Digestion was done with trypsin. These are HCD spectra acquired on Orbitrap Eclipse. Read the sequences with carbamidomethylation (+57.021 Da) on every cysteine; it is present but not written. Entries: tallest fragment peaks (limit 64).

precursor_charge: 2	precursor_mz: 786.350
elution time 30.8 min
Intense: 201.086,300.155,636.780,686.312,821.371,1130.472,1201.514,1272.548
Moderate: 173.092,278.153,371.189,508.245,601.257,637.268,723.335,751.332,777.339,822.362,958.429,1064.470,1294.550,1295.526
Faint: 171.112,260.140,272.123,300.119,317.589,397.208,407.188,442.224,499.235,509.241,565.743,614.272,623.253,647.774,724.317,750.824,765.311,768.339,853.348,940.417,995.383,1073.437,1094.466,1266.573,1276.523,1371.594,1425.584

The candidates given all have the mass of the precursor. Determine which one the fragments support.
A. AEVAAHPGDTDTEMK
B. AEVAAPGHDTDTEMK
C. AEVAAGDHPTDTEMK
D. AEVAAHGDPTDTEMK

Select C (AEVAAGDHPTDTEMK).

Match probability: 0.99
Annotated peaks: 278.153 [y2], 407.188 [y3], 508.245 [y4], 724.317 [y6], 821.371 [y7], 958.429 [y8], 1073.437 [y9], 1130.472 [y10], 565.743 [y10^2], 1201.514 [y11], 601.257 [y11^2], 1272.548 [y12], 636.780 [y12^2], 1371.594 [y13], 686.312 [y13^2], 750.824 [y14^2], 201.086 [b2], 300.155 [b3], 371.189 [b4], 442.224 [b5], 614.272 [b7], 751.332 [b8], 1064.470 [b11], 1294.550 [b13], 647.774 [b13^2], 1425.584 [b14], 260.140 [y2-H2O], 940.417 [y8-H2O], 1276.523 [b13-H2O], 173.092 [a2], 723.335 [a8], 777.339 [parent-H2O^2], 171.112 [int(VA)]